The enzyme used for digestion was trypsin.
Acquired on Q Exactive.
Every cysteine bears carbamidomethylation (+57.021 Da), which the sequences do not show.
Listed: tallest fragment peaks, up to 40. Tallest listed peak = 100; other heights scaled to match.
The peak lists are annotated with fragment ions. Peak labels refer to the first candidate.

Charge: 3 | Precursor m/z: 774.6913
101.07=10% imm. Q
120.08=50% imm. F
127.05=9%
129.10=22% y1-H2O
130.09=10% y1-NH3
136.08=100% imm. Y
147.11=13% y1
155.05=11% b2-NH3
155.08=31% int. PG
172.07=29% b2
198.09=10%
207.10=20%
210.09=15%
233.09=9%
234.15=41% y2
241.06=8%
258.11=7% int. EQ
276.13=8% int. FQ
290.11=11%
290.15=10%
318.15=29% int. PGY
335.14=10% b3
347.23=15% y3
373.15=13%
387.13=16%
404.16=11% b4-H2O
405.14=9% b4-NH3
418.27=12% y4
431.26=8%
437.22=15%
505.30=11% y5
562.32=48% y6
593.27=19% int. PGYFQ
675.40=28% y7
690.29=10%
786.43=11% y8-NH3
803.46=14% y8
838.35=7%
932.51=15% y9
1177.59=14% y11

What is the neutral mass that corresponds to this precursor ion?
Computed: 2321.052 Da. Method: (m/z − 1.00728) × 3.

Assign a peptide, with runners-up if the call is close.
1. GNYSMPGYFQNMEQIGSALSK, confident

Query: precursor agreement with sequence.
Using the theoretical m/z of 774.6892, one obtains an error of +2.8 ppm.

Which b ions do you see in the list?
b2 and b3.

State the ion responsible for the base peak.
The annotation at m/z 136.08 is imm. Y, which stands for the immonium ion of tyrosine.